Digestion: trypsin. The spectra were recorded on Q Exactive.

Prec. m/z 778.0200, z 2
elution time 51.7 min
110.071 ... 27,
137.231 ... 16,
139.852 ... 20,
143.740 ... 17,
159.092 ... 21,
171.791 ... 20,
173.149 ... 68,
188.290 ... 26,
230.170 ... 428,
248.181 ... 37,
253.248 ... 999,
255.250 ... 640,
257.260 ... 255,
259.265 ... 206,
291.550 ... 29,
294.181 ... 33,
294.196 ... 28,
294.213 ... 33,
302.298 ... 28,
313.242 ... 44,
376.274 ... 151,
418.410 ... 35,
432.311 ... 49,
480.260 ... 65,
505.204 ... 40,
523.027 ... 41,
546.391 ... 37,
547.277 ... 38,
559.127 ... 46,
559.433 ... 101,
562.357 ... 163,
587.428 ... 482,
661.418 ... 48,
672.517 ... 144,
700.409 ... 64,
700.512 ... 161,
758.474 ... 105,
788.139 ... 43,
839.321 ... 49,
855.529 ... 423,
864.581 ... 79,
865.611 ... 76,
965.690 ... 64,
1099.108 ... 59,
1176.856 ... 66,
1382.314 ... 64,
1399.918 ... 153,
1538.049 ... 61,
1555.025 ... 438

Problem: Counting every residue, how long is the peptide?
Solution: Residues: 7.

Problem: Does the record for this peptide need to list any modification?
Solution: Yes - a TMT 6/10/11-plex tag on the N-terminus, a TMT 6/10/11-plex tag on K1 and a TMT 6/10/11-plex tag on K7.

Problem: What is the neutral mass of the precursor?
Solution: That works out to 1554.025 Da: (m/z − 1.00728) × 2.

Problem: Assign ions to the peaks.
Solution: y1 376.274, y2 562.357, y3 661.418, y4 758.474, y5 855.529, b1 587.428, b2 700.512, a1 559.433, a2 672.517, precursor 1555.025, internal PPV 294.181, internal PPVW 480.260, imm W 159.092, tag ion 230.170

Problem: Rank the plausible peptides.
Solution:
1. [TMT6plex]-K[TMT6plex]LPPVWK[TMT6plex] - 99%

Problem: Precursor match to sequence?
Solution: Against the calculated m/z of 778.0206, the error is -0.7 ppm.

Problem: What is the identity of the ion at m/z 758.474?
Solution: m/z 758.474: y4, the last 4 residues (PVWK), charge 1+.

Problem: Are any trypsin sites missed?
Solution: The enzyme failed to cut after K1, giving a count of 1.

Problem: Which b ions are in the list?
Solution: b1 and b2.